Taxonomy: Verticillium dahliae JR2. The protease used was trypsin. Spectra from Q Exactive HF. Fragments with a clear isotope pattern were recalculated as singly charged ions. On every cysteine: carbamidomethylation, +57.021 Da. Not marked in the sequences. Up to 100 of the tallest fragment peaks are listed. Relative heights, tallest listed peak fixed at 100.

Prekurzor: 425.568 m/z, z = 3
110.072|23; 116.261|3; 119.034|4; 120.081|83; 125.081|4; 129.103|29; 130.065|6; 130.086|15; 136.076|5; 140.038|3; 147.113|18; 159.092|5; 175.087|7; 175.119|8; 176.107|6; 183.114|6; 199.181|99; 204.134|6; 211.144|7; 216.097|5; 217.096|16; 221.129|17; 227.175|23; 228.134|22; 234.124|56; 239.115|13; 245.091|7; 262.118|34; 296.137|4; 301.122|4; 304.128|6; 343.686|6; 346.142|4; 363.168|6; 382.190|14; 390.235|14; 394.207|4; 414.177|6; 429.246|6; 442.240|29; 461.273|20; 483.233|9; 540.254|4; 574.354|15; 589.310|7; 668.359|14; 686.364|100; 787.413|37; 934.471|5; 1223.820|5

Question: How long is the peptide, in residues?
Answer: Number of residues: 11.

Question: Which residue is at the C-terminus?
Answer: K = lysine.

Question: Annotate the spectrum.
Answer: y1 +K = 147.113, y2 +G = 204.134, y4 +HT = 442.240, y5 +F = 589.310, y6 +P = 686.364, y6^2+ = 343.686, y7 +T = 787.413, y7^2+ = 394.207, y8 +F = 934.471, b2 +LL = 227.175, y1-18 = 129.103, y1-17 = 130.086, y6-18 = 668.359, a2 = 199.181, LN internal = 228.134, NF-28 internal = 234.124, HT internal = 239.115, NF internal = 262.118, HTG internal = 296.137, NFT internal = 363.168, PFH internal = 382.190, TPFH internal = 483.233, PFHTG internal = 540.254, Imm-H = 110.072, Imm-F = 120.081

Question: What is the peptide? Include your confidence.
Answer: LLNFTPFHTGK - near certain

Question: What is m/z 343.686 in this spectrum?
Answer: The ion observed at m/z 343.686 is y6^2+. It represents the last 6 residues (PFHTGK), charge 2+.

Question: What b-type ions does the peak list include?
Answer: b2.

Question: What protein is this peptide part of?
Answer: Nucleolar protein 56 (BJF96_g5776, A0AA45AKM7), residues 50 to 60; number of other genes with the same peptide: 1.

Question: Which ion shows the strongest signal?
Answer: m/z: 686.364 | Ion: y6 | Description: the last 6 residues (PFHTGK), charge 1+